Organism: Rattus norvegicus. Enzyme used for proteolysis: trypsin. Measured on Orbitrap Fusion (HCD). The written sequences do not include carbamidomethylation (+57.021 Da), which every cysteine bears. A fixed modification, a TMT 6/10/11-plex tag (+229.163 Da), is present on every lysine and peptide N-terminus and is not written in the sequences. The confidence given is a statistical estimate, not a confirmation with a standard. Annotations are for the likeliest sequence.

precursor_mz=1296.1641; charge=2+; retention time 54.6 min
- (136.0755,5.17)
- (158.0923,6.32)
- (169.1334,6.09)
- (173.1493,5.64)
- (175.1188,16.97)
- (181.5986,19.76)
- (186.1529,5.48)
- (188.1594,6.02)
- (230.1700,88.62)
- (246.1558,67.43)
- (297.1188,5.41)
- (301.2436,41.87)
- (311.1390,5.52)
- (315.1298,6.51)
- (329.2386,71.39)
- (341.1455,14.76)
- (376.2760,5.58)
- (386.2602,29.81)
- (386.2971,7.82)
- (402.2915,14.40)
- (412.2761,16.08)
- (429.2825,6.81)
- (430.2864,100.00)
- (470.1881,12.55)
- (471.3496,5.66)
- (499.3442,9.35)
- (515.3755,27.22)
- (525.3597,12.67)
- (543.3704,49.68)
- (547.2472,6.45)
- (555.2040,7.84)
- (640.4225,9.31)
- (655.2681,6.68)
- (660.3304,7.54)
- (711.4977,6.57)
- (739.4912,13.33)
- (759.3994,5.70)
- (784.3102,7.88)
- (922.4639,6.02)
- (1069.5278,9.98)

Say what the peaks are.
175.1188: y1, 246.1558: y2, 547.2472: y5, 660.3304: y6, 759.3994: y7, 922.4639: y8, 1069.5278: y9, 329.2386: b1, 430.2864: b2, 543.3704: b3, 640.4225: b4, 739.4912: b5, 158.0923: y1-NH3, 412.2761: b2-H2O, 525.3597: b3-H2O, 301.2436: a1, 402.2915: a2, 515.3755: a3, 711.4977: a5, 297.1188: int(QEG-H2O), 311.1390: int(FY), 315.1298: int(QEG), 341.1455: int(PDQ), 470.1881: int(PDQE), 655.2681: int(PDQEGQ), 136.0755: Y immonium, 230.1700: intact tag

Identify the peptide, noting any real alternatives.
#1 VTLPVPDQEGQEFYVLGEDAR: near certain, 99%

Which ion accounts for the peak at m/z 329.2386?
That's b1 at m/z 329.2386, in other words the first residue (V), charge 1+.

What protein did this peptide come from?
UBX domain protein 6 (Ubxn6, A0A0G2K012), residues 309 to 329.